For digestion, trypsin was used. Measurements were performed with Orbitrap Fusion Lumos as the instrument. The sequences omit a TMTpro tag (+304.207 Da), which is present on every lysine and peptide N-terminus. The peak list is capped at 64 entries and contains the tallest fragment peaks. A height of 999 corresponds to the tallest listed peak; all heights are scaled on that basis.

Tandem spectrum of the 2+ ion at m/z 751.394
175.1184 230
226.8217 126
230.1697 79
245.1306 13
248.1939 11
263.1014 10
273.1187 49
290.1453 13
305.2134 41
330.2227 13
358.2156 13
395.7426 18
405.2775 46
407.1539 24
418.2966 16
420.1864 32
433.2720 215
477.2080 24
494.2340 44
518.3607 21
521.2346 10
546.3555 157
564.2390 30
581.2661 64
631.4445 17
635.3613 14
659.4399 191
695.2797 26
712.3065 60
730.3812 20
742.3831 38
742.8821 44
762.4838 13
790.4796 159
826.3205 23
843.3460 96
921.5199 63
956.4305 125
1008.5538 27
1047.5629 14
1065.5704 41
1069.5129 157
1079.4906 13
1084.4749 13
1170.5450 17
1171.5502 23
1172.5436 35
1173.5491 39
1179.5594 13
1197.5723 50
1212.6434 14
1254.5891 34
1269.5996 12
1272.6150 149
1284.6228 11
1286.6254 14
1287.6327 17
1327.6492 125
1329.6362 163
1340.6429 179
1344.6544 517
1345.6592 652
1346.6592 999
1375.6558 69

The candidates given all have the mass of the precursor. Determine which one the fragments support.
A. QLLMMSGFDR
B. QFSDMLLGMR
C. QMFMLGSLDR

Candidate A. Matched b and y ions by option: 16 for A, 4 for B and 6 for C.

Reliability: 99%
Matched peaks:
- 175.1184: y1
- 433.2720: b1
- 659.4399: b3
- 790.4796: b4
- 546.3555: b2
- 1069.5129: y9
- 956.4305: y8
- 843.3460: y7
- 581.2661: y5
- 921.5199: b5
- 712.3065: y6
- 273.1187: y2-NH3
- 405.2775: a1
- 494.2340: y4
- 742.8821: p-NH3 2+
- 1065.5704: b7
- 305.2134: intact tag
- 742.3831: p-H2O 2+
- 420.1864: y3-NH3
- 564.2390: y5-NH3
- 1008.5538: b6
- 695.2797: y6-NH3
- 407.1539: internal SGFD
- 477.2080: y4-NH3
- 826.3205: y7-NH3
- 518.3607: a2
- 631.4445: a3
- 1047.5629: b7-H2O
- 1212.6434: b8
- 290.1453: y2
- 358.2156: internal LLM
- 762.4838: a4